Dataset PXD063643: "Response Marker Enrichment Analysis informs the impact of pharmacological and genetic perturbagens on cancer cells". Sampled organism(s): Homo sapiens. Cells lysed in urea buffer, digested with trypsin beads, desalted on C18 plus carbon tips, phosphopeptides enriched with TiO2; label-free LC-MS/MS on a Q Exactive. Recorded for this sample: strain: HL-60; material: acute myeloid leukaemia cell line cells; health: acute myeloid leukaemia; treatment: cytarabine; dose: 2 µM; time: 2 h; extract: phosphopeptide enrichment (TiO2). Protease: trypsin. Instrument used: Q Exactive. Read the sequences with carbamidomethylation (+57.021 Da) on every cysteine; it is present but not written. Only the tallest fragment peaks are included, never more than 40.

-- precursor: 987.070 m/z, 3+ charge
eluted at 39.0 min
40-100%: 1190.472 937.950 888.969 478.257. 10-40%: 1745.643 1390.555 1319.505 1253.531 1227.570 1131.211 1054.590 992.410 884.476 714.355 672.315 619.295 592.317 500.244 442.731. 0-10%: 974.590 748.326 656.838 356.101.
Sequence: unidentified
Measured neutral mass: 2958.188 Da